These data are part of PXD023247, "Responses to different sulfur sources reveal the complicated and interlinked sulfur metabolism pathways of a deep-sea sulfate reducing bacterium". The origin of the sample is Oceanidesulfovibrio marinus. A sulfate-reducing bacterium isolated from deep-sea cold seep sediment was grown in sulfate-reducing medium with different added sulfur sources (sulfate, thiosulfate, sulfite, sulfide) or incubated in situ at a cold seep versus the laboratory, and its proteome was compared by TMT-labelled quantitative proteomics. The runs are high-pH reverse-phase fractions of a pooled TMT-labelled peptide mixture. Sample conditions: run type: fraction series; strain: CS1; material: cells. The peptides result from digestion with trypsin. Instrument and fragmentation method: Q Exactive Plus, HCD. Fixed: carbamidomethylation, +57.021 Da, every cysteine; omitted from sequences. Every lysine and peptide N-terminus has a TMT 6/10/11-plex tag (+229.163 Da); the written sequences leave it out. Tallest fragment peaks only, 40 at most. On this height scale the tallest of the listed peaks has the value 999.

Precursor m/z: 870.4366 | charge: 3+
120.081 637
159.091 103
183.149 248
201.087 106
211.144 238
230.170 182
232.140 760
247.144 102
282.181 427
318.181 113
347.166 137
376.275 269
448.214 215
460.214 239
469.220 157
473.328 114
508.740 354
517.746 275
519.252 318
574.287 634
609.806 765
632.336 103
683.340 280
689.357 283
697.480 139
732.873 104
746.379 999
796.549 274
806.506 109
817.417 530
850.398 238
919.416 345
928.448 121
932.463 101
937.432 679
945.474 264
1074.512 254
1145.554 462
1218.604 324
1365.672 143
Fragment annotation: 232.140 y2, 347.166 y3, 448.214 y4, 519.252 y5, 632.336 y6, 689.357 y7, 746.379 y8, 817.417 y9, 945.474 y10, 1074.512 y11, 1145.554 y12, 850.398 b5, 937.432 b6, 1218.604 b9, 1365.672 b10, 928.448 y10-17, 919.416 b6-18, 183.149 internal PL-28, 201.087 internal EA, 211.144 internal PL, 247.144 internal FV, 282.181 internal PLA, 318.181 internal AFV, 120.081 imm(F), 230.170 tag ion
Best hit: LM(ox)CEASPLAFVAEQAGGLATDGR (secure)
Elemental formula: C108[13C]4H182N29[15N]O37S2
Calculated monoisotopic mass: 2608.2828 Da
Backbone bonds with an ion: 15 of 22
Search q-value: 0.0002
Neutral mass: 2608.288 Da